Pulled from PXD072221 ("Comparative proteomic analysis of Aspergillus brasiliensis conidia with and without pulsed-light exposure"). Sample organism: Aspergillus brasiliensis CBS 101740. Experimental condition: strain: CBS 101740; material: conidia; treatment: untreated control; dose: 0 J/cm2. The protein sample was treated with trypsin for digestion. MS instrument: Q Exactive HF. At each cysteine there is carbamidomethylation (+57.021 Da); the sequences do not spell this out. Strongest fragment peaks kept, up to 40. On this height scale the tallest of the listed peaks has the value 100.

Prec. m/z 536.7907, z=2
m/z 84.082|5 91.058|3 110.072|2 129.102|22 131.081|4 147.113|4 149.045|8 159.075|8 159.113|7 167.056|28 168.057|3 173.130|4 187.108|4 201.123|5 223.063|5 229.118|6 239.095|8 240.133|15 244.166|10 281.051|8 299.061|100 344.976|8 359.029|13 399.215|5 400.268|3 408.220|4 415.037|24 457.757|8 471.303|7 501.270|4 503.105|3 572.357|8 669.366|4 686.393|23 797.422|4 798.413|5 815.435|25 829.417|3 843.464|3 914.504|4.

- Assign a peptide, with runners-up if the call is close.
  ASVENTARPK (99%)

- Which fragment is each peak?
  [(84.082, "K-NH3 immonium"), (129.102, "y1-H2O"), (131.081, "a2"), (147.113, "y1"), (159.075, "b2"), (240.133, "b3-H2O"), (244.166, "y2"), (399.215, "y7-H2O(2+)"), (400.268, "y3"), (408.220, "y7(2+)"), (457.757, "y8(2+)"), (471.303, "y4"), (501.270, "y9(2+)"), (572.357, "y5"), (669.366, "y6-NH3"), (686.393, "y6"), (797.422, "y7-H2O"), (798.413, "y7-NH3"), (815.435, "y7"), (829.417, "b8"), (914.504, "y8")]

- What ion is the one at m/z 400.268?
  m/z 400.268 is identified as y3, representing the last 3 residues (RPK), charge 1+.

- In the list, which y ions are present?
  y1, y2, y3, y4, y5, y6, y7, y8 and y9.